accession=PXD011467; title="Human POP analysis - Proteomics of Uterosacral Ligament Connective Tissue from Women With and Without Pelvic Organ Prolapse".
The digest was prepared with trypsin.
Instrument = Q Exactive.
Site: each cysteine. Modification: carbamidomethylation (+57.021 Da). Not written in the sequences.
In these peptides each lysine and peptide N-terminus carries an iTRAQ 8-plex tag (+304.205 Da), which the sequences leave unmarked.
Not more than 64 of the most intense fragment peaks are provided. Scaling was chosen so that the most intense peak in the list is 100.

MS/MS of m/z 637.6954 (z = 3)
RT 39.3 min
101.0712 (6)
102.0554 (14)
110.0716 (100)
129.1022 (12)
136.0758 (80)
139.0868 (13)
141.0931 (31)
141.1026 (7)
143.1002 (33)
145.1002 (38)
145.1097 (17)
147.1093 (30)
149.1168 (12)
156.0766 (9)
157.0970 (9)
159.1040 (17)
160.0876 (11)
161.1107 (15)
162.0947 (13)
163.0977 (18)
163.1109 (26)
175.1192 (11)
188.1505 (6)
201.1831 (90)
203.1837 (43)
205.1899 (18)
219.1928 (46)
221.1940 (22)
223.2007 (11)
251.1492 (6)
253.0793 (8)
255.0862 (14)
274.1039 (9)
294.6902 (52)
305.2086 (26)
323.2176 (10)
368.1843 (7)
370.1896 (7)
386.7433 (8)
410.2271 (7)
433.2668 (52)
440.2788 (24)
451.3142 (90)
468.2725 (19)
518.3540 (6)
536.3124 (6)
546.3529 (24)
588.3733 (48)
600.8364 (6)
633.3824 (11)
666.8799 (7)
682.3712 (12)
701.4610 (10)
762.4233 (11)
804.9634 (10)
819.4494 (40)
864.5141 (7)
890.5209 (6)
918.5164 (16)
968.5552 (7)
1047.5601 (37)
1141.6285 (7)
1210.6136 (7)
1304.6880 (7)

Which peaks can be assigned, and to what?
110.07 → H immonium
451.31 → y1
136.08 → Y immonium
294.69 → y2++
433.27 → b1
588.37 → y2
819.45 → b5
1047.56 → b7
305.21 → tag ion
546.35 → b2
918.52 → b6
102.06 → E immonium
129.10 → internal-GV-CO
633.38 → b3
762.42 → b4
701.46 → y3
157.10 → internal-GV
274.10 → internal-SEG
1210.61 → b8
864.51 → y4
890.52 → a6
101.07 → Q immonium
251.15 → internal-IH
518.35 → a2

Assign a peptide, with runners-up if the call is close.
QISEGVEYIHK
Reliability: high, 99%

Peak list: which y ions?
y1, y2, y3 and y4.

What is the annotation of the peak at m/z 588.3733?
The peak at m/z 588.3733 comes from y2, that is, the last 2 residues (HK), charge 1+.

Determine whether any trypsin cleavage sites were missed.
Missed sites: 0.

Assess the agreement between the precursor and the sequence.
Theory gives m/z 637.6980; the error is then -4.1 ppm.